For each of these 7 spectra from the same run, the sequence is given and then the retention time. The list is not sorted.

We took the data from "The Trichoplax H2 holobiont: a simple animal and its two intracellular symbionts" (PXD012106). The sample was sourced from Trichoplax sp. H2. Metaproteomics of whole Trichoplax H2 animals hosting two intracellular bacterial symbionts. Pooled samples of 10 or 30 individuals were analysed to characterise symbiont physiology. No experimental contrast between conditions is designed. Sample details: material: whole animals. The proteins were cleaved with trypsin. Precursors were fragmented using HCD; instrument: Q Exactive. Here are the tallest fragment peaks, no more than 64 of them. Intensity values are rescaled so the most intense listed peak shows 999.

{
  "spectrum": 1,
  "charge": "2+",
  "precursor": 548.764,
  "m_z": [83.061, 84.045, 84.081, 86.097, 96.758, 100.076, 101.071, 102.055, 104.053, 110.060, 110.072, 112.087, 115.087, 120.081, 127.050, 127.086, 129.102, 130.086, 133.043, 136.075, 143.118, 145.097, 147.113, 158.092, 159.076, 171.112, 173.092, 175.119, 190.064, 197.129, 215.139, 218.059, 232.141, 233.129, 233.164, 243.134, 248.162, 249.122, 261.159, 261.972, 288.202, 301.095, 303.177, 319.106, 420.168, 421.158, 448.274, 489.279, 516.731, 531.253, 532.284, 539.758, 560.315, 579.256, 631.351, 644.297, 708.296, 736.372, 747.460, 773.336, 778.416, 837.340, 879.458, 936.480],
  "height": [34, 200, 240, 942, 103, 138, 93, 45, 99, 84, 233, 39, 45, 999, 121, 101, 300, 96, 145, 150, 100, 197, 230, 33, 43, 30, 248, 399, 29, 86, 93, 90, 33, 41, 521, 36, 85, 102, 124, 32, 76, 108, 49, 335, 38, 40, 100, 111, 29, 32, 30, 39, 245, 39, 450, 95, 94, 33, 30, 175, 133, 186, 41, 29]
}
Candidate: C[Carbamidomethyl]GTFAASNLR - very high
Annotation: 120.08 F immonium; 86.10 L/I immonium; 631.35 y6; 175.12 y1; 319.11 b3; 560.32 y5; 133.04 a1; 778.42 y7; 489.28 y4; 301.10 b3-H2O; 249.12 TF internal; 218.06 b2; 288.20 y2; 159.08 GT internal; 879.46 y8; 112.09 R-NH3 immonium; 539.76 precursor-H2O 2+; 158.09 y1-NH3; 936.48 y9; 190.06 a2
Retention time: 83.0 min

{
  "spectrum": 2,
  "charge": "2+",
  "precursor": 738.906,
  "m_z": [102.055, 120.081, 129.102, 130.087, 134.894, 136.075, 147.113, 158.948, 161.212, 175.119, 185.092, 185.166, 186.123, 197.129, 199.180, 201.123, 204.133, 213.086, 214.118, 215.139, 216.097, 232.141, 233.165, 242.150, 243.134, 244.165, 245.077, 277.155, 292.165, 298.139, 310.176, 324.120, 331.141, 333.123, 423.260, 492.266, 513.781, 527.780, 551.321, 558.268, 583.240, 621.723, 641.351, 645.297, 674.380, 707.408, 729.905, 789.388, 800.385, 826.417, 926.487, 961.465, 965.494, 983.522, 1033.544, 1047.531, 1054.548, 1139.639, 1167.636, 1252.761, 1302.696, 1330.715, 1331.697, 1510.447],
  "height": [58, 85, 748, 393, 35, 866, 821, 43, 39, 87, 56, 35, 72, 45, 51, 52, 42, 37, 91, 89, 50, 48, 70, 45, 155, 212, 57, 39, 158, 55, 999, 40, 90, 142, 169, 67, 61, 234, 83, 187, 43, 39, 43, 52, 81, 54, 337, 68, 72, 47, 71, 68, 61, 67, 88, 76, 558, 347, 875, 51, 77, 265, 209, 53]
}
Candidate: ELIREEGVGALYK - very high
Annotation: 310.18 y2; 1167.64 b11; 136.08 Y immonium; 147.11 y1; 129.10 y1-H2O; 1054.55 b10; 130.09 y1-NH3; 1139.64 a11; 729.91 precursor-H2O 2+; 1330.72 b12; 527.78 b10 2+; 423.26 y3; 292.17 y2-H2O; 243.13 b2; 214.12 GVG internal; 215.14 a2; 551.32 y5; 674.38 y12 2+; 1302.70 a12; 926.49 b8; 983.52 b9; 492.27 b9 2+; 965.49 y9; 102.06 a1; 707.41 y7; 242.15 GAL internal; 641.35 b5; 277.16 LY internal
Retention time: 144.1 min

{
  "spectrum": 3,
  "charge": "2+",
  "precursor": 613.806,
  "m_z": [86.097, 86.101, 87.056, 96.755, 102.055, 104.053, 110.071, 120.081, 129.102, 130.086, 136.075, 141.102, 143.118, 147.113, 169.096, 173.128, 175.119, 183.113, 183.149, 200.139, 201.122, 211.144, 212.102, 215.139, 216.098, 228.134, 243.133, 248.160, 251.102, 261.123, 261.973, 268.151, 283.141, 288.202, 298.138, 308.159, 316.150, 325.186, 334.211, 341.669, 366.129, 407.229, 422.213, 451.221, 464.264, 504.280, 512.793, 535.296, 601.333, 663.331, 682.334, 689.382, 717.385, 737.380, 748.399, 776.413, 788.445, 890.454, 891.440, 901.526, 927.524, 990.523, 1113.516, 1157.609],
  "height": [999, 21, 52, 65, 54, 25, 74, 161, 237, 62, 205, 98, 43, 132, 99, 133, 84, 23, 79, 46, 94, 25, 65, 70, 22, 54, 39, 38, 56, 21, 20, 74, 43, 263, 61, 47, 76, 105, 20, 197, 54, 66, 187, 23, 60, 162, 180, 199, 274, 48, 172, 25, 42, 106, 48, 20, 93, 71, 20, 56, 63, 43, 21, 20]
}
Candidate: LSDYFPPPYK - very high
Annotation: 86.10 L/I immonium; 601.33 y5; 129.10 y1-H2O; 136.08 Y immonium; 504.28 y4; 120.08 F immonium; 173.13 a2; 147.11 y1; 201.12 b2; 316.15 b3; 407.23 y3; 130.09 y1-NH3; 298.14 b3-H2O; 366.13 SDY internal; 748.40 y6; 183.11 b2-H2O; 261.12 PY internal; 1113.52 y9
Retention time: 176.7 min

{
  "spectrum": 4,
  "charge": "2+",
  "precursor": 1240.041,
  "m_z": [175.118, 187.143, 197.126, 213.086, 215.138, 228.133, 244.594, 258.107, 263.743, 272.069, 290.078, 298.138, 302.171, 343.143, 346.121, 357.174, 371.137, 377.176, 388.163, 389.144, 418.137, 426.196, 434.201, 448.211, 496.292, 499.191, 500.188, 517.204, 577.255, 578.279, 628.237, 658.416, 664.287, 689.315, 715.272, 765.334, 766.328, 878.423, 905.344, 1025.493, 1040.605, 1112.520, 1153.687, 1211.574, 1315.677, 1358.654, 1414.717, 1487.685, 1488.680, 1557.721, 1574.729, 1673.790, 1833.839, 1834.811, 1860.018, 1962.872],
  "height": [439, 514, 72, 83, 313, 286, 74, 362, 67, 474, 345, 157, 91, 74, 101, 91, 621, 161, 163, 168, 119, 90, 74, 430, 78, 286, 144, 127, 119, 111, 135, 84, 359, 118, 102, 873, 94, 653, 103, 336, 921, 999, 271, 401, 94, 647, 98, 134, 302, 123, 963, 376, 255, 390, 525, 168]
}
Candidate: EC[Carbamidomethyl]VQEC[Carbamidomethyl]VSEFVSFITSEASDR - very high
Annotation: 1112.52 y10; 1574.73 y14; 765.33 y7; 878.42 y8; 1358.65 y12; 371.14 b3-H2O; 187.14 IT-CO internal; 272.07 b2-H2O; 175.12 y1; 448.21 y4; 1211.57 y11; 1673.79 y15; 258.11 QE internal; 664.29 y6; 290.08 b2; 1025.49 y9; 215.14 IT internal; 228.13 VQ internal; 499.19 b4-H2O; 1833.84 y16; 389.14 b3; 1962.87 y17; 388.16 C[Carbamidomethyl]VQ internal; 377.18 y3; 628.24 b5-H2O; 1487.69 y13; 517.20 b4; 418.14 QEC[Carbamidomethyl] internal; 577.26 y5; 905.34 b7; 357.17 VQE internal; 302.17 ITS internal; 197.13 IT-H2O internal
Retention time: 417.6 min

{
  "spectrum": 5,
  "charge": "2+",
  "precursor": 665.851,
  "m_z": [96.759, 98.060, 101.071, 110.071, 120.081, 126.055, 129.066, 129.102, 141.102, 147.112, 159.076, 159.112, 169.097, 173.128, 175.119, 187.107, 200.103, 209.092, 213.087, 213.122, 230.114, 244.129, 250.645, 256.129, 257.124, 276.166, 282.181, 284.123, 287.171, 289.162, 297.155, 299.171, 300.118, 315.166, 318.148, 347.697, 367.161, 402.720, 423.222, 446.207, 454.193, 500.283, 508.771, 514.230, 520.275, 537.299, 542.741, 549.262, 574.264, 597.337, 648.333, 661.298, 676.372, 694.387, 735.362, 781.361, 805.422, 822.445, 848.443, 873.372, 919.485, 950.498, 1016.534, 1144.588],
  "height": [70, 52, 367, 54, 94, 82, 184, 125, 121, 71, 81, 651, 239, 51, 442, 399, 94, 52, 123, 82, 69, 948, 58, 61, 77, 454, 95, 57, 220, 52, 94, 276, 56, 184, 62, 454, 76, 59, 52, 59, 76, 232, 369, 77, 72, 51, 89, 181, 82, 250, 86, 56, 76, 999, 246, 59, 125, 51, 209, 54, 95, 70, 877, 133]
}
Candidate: SVGAPALSVASDTR - very high
Annotation: 244.13 b3; 1016.53 y10; 159.11 a2; 276.17 y2; 175.12 y1; 187.11 b2; 508.77 y10 2+; 101.07 GA-CO internal; 735.36 y7; 169.10 b2-H2O; 287.17 a4; 848.44 y8; 129.07 GA internal; 315.17 b4; 549.26 y5; 1144.59 y12; 282.18 PAL internal; 919.49 y9; 297.16 b4-H2O; 648.33 y6; 159.08 AS internal
Retention time: 133.1 min

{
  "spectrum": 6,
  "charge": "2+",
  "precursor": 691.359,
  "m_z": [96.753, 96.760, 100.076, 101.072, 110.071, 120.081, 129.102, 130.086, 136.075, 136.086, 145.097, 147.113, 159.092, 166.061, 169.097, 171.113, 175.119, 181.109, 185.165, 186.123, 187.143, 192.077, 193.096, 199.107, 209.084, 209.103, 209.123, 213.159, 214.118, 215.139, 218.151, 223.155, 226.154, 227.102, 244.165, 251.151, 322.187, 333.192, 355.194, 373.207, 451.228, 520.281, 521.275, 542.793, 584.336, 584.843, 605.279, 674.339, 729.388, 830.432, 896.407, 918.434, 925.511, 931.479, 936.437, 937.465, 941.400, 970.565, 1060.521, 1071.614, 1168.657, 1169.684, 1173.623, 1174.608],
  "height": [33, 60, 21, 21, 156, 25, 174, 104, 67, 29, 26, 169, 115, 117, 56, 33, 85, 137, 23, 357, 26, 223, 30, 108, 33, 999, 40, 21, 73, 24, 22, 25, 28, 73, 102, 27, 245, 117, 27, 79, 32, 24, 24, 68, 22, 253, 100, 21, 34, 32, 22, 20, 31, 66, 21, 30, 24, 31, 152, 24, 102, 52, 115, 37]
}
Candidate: AHIETTGPEIWK - very high
Annotation: 209.10 b2; 322.19 b3; 129.10 y1-H2O; 147.11 y1; 110.07 H immonium; 1060.52 y9; 181.11 a2; 333.19 y2; 159.09 W immonium; 1173.62 y10; 199.11 PE-CO internal; 130.09 y1-NH3; 227.10 PE internal; 931.48 y8; 729.39 y6; 830.43 y7; 451.23 b4; 251.15 HI internal; 223.16 HI-CO internal; 936.44 b9; 918.43 b9-H2O
Retention time: 119.6 min

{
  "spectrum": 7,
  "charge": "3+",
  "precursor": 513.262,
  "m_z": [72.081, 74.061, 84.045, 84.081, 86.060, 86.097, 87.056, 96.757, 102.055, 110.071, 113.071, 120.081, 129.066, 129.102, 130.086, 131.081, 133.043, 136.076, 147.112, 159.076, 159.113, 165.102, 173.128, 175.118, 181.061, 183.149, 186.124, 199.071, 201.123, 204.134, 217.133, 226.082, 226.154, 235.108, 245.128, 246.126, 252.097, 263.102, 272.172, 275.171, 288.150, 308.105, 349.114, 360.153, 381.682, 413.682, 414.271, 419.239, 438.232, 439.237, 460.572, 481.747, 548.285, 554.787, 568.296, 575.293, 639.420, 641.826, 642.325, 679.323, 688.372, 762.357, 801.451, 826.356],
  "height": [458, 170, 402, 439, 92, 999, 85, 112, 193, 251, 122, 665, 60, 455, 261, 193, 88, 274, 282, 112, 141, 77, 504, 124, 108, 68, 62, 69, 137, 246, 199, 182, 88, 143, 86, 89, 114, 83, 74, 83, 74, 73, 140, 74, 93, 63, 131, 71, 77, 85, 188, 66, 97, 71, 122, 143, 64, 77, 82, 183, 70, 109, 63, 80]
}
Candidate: GTPFDFM[Oxidation]SPKPIGK - very high
Annotation: 86.10 L/I immonium; 120.08 F immonium; 129.10 y1-H2O; 84.08 K-NH3 immonium; 147.11 y1; 130.09 y1-NH3; 204.13 y2; 131.08 a2; 460.57 y12 3+; 74.06 y1 2+; 159.11 y3 2+; 414.27 y4; 568.30 y10 2+; 159.08 b2; 642.33 y11 2+ iso1; 641.83 y11 2+; 360.15 PFD internal; 639.42 y6; 186.12 y2-H2O
Probable co-eluting peptide: SLM[Oxidation]MEFPR (2+), giving 175.12 y1; 201.12 b2; 272.17 y2; 419.24 y3; 548.29 y4; 679.32 y5; 826.36 y6
Retention time: 165.0 min